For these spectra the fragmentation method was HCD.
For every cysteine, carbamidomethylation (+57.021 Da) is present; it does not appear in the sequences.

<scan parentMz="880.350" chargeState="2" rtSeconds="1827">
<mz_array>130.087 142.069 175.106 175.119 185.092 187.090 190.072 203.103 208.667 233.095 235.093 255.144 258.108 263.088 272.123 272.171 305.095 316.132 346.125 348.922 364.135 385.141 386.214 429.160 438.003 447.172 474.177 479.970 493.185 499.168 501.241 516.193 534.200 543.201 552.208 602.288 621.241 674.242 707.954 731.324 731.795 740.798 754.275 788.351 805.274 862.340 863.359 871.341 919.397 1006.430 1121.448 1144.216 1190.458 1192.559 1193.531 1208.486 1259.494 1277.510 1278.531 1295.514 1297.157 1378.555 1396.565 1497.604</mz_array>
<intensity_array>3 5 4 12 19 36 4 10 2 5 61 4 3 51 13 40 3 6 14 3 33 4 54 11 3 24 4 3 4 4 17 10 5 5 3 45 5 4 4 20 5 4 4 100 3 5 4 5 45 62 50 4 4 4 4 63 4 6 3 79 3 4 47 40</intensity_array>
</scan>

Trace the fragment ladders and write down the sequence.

Precursor record: m/z 880.350 | charge 2+ | neutral mass 1758.685 Da.

We read the y series from the C-terminus, starting from water plus a proton (19.018):
y1 175.119: +156.101 = R
y2 272.171: +97.052 = P
y3 386.214: +114.043 = N
y4 501.241: +115.027 = D
y5 602.288: +101.047 = T
y6 731.324: +129.036 = E
y7 788.351: +57.027 = G
y8 919.397: +131.046 = M
y9 1006.430: +87.033 = S
y10 1121.448: +115.018 = D
y11 1208.486: +87.038 = S
y12 1295.514: +87.028 = S
y13 1396.565: +101.051 = T
y14 1497.604: +101.039 = T
The whole peptide (MH+) lies 262.09 above the last y ion, matching a gap that fits D + F, or M + M (order open)

We read the b series from the N-terminus, starting from a proton (1.007):
b2 263.088: +262.081 = a gap that fits D + F, or D + M(+15.99), or M + M (order open)
b3 364.135: +101.047 = T
b5 552.208: +188.073 = a gap that fits G + M, or S + T (order open)
b7 754.275: +202.067 = a gap that fits A + M, or D + S (order open)

So far the sequence reads {262.081}TTSSDSMGETDNPR, with masses in place of the unread parts.

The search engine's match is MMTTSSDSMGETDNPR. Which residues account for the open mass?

Gap 262.081 -> MM (262.081)
Its calculated mass is 1758.686 Da, and the precursor gives 1758.685.

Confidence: 99%
Peak identities:
175.119 y1
272.171 y2
386.214 y3
501.241 y4
602.288 y5
731.324 y6
788.351 y7
919.397 y8
1006.430 y9
1121.448 y10
1208.486 y11
1295.514 y12
1396.565 y13
1497.604 y14
263.088 b2
364.135 b3
552.208 b5
754.275 b7
255.144 y2-17
1190.458 y11-18
1277.510 y12-18
1378.555 y13-18
740.798 y14-17(2+)
346.125 b3-18
447.172 b4-18
534.200 b5-18
621.241 b6-18
235.093 a2
871.341 precursor-18(2+)
175.106 internal TT-28
185.092 internal TT-18
203.103 internal TT
233.095 internal MT